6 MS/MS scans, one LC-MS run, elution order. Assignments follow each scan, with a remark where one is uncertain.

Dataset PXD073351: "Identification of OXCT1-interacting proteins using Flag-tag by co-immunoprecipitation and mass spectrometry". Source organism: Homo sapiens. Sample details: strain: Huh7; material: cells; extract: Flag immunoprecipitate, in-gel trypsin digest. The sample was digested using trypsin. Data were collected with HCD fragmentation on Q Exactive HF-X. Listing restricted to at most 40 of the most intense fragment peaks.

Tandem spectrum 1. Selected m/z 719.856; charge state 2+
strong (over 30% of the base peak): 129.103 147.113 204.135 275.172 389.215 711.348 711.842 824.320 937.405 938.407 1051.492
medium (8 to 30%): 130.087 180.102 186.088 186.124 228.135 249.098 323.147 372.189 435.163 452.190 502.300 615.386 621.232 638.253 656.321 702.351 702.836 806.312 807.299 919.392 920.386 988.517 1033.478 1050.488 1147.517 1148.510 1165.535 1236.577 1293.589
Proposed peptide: (cam)-QHEADADLINAGK - 50%; QH(cam)EADADLINAGK - 30%; QHE(cam)ADADLINAGK - 5%; something unlisted - 15%
These differ only in where the modification sits.
Fragment annotation for the leading candidate:
ion	m/z
y1-H2O	129.103
y1-NH3	130.087
y1	147.113
b1	186.088
y2-H2O	186.124
y2	204.135
int(IN)	228.135
y3	275.172
b2	323.147
y4-NH3	372.189
y4	389.215
b3-NH3	435.163
b3	452.190
y5	502.300
y6	615.386
b5-NH3	621.232
b5	638.253
b7-H2O	806.312
b7-NH3	807.299
b7	824.320
b8-H2O	919.392
b8-NH3	920.386
b8	937.405
b9	1050.488

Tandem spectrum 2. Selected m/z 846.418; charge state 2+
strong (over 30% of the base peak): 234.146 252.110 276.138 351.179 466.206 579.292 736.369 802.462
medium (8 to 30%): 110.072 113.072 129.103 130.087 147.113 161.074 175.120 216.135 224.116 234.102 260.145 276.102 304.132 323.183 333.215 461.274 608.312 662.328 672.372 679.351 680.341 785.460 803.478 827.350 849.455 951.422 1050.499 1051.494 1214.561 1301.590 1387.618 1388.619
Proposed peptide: GGHVDLTM(diox)LGAM(ox)QVSK - 90%
Fragment annotation:
ion	m/z
H immonium	110.072
y1-H2O	129.103
y1-NH3	130.087
y1	147.113
y2-H2O	216.135
a3	224.116
b3-H2O	234.102
y2	234.146
b3	252.110
int(M(ox)Q)	276.102
a4	323.183
y3	333.215
b4	351.179
y4	461.274
b5	466.206
b6	579.292
y5	608.312
b7-H2O	662.328
y7-CH4SO	672.372
y6	679.351
b7	680.341
y7	736.369
y8-CH4SO	785.460
y8	849.455

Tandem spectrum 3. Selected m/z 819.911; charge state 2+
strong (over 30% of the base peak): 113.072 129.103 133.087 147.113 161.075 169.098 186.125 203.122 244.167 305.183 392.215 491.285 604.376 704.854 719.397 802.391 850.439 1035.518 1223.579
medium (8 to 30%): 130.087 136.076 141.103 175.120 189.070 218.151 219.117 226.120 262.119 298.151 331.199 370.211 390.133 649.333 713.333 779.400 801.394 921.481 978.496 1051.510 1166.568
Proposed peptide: MVK(cam)GMGGAMDLVSSAK - 60%; (cam)-MVKGMGGAMDLVSSAK - 15%; something unlisted - 25%
These differ only in where the modification sits.
Fragment annotation for the leading candidate:
ion	m/z
y1-H2O	129.103
y1-NH3	130.087
y1	147.113
int(GM-CO)	161.075
int(GM)	189.070
a2	203.122
y2	218.151
y3	305.183
y4	392.215
y5	491.285
y6	604.376
y14(2+)	704.854
y7	719.397
y8	850.439
y9	921.481
y10	978.496
y11	1035.518
y12	1166.568
y13	1223.579

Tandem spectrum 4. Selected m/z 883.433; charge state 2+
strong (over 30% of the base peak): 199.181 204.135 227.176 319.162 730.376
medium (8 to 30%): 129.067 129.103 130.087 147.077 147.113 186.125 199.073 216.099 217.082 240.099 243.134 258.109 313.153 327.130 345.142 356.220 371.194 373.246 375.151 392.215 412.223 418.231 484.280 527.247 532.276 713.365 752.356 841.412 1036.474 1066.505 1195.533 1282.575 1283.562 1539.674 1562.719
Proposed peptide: LLEQSEWQPTNVDGK, carrying a sodium ion in place of a proton (+21.982 Da) at an undetermined site - 90%
Fragment annotation:
ion	m/z
y1-H2O	129.103
y1-NH3	130.087
y1	147.113
y2-H2O	186.125
a2	199.181
y2	204.135
int(QS)	216.099
b2	227.176
int(EQ-H2O)	240.099
int(LE)	243.134
int(EQ)	258.109
int(PTN)	313.153
y3	319.162
int(EQS-H2O)	327.130
int(EQS)	345.142
b3	356.220
int(LEQ)	371.194
int(PTNV)	412.223
y4	418.231
b4	484.280
int(PTNVD)	527.247
y5	532.276
y7	730.376
y8-NH3	841.412
b8	1036.474
y10	1195.533
y11	1282.575
y13	1539.674
b13	1562.719

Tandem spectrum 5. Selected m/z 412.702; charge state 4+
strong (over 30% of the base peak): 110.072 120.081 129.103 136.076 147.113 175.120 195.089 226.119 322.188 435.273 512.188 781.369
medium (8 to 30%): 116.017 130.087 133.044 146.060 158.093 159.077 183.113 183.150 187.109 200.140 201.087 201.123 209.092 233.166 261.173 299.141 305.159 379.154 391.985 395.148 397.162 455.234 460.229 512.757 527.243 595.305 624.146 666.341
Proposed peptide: HGW(ox)DINKDAC(cam)LFR - 90%
Fragment annotation:
ion	m/z
H immonium	110.072
F immonium	120.081
C(cam) immonium	133.044
y1-NH3	158.093
y1	175.120
b2	195.089
y2-NH3	305.159
y2	322.188
b3-H2O	379.154
b3	397.162
y3	435.273
y7(2+)	455.234
b4	512.188
b9(2+)	527.243
y4	595.305
y5	666.341
y6	781.369

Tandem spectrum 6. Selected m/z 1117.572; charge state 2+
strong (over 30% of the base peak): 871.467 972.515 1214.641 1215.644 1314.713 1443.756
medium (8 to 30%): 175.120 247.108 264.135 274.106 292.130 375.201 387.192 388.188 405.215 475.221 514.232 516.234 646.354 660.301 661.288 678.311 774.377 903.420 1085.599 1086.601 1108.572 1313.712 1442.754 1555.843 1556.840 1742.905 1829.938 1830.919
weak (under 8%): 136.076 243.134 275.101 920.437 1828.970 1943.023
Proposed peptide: no confident match